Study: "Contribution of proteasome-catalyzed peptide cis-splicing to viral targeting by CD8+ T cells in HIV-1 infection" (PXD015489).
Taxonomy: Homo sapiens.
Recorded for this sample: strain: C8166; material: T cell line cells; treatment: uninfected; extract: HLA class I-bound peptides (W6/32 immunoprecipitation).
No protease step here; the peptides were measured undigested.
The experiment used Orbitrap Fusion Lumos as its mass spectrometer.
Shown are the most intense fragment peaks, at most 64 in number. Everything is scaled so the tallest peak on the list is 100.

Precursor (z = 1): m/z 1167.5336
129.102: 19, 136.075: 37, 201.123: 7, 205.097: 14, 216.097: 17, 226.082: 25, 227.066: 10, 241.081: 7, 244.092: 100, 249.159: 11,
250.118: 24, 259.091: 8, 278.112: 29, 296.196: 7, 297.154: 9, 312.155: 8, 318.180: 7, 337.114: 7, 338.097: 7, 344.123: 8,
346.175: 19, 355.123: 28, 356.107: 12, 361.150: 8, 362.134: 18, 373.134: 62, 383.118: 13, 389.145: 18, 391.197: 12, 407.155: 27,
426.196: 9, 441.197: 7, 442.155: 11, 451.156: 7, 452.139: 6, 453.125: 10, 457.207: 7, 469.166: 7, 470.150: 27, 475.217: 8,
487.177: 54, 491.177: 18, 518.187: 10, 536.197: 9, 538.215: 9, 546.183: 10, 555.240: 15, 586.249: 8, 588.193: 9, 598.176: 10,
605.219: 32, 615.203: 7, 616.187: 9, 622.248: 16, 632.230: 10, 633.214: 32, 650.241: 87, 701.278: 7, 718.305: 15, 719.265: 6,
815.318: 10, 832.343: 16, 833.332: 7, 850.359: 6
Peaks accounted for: 205.10: y1 | 318.18: y2 | 244.09: b2 | 373.13: b3 | 487.18: b4 | 650.24: b5 | 850.36: b7 | 469.17: b4-H2O | 470.15: b4-NH3 | 632.23: b5-H2O | 633.21: b5-NH3 | 832.34: b7-H2O | 833.33: b7-NH3 | 216.10: a2 | 622.25: a5 | 201.12: int. IS | 241.08: int. EE-H2O | 250.12: int. NY-CO | 259.09: int. EE | 278.11: int. NY | 389.15: int. ENY-H2O | 391.20: int. NYI | 407.16: int. ENY | 536.20: int. EENY | 136.08: immonium Y
Matches:
#1 NEENYISLW (confidence 99%)
Chemical formula: C53H74N12O18
Monoisotopic mass: 1166.5244 Da
Organism: Homo sapiens
Precursor neutral mass: 1166.526 Da
Order taken from the database: N1-E2, I6-S7